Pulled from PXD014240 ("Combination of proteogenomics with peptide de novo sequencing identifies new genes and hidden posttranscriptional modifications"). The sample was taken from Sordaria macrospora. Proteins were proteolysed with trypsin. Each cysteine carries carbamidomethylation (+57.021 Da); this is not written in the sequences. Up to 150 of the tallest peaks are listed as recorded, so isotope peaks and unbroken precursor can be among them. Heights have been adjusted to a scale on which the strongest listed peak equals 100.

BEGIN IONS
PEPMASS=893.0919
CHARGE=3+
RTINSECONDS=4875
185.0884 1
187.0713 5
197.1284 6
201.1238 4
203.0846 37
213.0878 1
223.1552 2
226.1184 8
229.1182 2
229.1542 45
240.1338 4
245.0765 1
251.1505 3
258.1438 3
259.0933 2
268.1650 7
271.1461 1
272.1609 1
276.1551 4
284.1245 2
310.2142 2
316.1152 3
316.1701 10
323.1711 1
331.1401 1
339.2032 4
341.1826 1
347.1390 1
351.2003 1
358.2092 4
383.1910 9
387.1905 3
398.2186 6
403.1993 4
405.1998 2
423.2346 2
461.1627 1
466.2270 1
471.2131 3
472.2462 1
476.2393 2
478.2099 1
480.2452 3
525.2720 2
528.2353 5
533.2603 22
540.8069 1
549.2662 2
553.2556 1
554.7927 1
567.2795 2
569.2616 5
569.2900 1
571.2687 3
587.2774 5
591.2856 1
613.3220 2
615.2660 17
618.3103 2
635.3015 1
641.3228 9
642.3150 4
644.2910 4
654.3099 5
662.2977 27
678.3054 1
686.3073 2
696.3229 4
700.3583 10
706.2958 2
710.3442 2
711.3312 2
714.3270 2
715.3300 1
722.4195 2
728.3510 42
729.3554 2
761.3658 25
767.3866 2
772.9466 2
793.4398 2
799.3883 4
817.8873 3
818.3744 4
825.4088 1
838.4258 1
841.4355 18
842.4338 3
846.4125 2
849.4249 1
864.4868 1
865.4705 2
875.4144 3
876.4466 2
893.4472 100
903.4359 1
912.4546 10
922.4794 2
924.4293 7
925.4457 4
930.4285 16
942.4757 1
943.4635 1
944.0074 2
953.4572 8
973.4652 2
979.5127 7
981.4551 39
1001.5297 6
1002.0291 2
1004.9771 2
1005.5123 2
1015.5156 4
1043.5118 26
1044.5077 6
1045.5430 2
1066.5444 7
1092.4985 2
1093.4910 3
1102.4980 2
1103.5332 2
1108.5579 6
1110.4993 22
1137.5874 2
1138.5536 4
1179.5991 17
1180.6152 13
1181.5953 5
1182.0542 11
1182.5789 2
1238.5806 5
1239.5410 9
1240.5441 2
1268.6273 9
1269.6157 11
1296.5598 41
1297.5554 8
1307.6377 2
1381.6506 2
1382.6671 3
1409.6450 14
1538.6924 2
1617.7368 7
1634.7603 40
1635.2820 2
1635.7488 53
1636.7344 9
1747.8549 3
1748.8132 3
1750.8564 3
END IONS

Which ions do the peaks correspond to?
276.1551 = y2 +EK, 405.1998 = y3 +E, 476.2393 = y4 +A, 533.2603 = y5 +G, 662.2977 = y6 +E, 761.3658 = y7 +V, 924.4293 = y8 +Y, 981.4551 = y9 +G, 1110.4993 = y10 +E, 1239.5410 = y11 +E, 1296.5598 = y12 +G, 1409.6450 = y13 +I, 1634.7603 = y15 +PQ, 817.8873 = y15 2+, 1747.8549 = y16 +I, 203.0846 = b2 +MA, 316.1701 = b3 +I, 403.1993 = b4 +S, 930.4285 = b8, 1043.5118 = b9 +I, 1268.6273 = b11 +PQ, 258.1438 = y2-H2O, 387.1905 = y3-H2O, 644.2910 = y6-H2O, 1092.4985 = y10-H2O, 1093.4910 = y10-NH3, 696.3229 = y13-H2O 2+, 1617.7368 = y15-NH3, 1015.5156 = a9, 187.0713 = int GE, 201.1238 = int IS, 223.1552 = int HI-CO, 226.1184 = int PQ, 229.1182 = int VE, 251.1505 = int HI, 259.0933 = int EE, 272.1609 = int AIS, 316.1152 = int GEE, 331.1401 = int SGW, 339.2032 = int IPQ, 398.2186 = int FHI, 471.2131 = int WFH, 478.2099 = int SGWF, 525.2720 = int PQIGE, 528.2353 = int GWFH, 654.3099 = int PQIGEE, 1044.5077 = b9 iso1, 1240.5441 = y11 iso1, 1297.5554 = y12 iso1

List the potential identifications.
MAISGWFHIPQIGEEGYVEGAEEK
ID confidence: 99%

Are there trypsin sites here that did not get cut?
Missed cleavages: none.